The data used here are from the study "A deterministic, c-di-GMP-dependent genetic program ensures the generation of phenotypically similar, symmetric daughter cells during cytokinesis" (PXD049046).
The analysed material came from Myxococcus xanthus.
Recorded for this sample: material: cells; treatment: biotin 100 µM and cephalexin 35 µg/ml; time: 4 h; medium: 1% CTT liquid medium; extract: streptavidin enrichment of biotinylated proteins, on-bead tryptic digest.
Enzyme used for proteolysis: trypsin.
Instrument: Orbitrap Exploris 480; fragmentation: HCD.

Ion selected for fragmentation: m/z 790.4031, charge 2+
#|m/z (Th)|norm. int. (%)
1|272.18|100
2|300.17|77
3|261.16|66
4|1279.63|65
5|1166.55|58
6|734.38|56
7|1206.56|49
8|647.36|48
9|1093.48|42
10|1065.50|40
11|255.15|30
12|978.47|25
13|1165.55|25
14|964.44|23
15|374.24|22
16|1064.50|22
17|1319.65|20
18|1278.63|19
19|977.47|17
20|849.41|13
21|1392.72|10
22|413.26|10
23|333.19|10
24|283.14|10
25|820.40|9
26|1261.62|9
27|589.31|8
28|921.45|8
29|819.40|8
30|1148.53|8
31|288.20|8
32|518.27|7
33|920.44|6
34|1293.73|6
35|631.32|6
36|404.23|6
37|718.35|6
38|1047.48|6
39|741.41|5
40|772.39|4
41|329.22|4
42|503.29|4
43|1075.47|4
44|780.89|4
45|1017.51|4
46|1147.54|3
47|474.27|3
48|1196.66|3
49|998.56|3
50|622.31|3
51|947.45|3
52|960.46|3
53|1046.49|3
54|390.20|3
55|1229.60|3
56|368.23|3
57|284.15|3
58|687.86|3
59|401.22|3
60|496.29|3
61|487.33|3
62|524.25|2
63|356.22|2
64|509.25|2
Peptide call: FLILEDDPYGELR, 0.99
Modified residues: none
Theoretical neutral mass: 1578.7930 Da
Precursor error: -0.8 ppm
Explained intensity: 30%
Cleavages seen: 8 of 12
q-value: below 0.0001
Residues whose order the peaks leave open: F1-L2, P8-Y9, G10-E11, L12-R13
Peak identities: b2 at 261.16; y2 at 288.20; internal ILE at 356.22; b3 at 374.24; y4 at 474.27; b4 at 487.33; y6 at 734.38; y7 at 849.41; y8 at 964.44; y9-H2O at 1075.47; y9 at 1093.48; y10 at 1206.56; y11 at 1319.65